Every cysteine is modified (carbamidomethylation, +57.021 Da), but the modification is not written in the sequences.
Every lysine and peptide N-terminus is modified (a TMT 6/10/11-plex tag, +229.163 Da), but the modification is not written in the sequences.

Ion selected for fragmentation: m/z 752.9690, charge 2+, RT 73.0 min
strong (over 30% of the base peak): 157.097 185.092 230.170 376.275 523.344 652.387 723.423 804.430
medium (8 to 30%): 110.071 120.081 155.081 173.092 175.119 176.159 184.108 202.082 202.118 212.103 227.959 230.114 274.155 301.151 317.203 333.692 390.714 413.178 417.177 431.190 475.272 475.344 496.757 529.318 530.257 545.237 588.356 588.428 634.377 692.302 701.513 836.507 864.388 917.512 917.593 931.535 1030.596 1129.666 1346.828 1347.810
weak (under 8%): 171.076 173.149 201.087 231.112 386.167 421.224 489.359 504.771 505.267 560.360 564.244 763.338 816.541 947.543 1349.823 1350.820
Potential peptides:
1. SGTLTDILVK [firm]
Share of listed intensity explained: 35%
Bond coverage: 8 of 9
Protein's organism: Drosophila melanogaster
Termini: one end was not made by the enzyme
Peak annotations:
intact tag: 230.170
b1: 317.203
y1: 376.275
b3: 475.272
y2: 475.344
a4: 560.360
b4: 588.356
y3: 588.428
y4: 701.513
b6: 804.430
y5: 816.541
b7: 917.512
y6: 917.593
b8: 1030.596
b9: 1129.666

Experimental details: Species: Drosophila melanogaster. The sample: material: embryos; time: 18-24 h after egg laying; extract: anti-HA immunoprecipitation; mixed conditions: BRWD3-HA IP and Oregon-R control IP, 3 replicates each. Proteins were proteolysed with trypsin. Fragmentation by HCD; spectra measured on Orbitrap Fusion.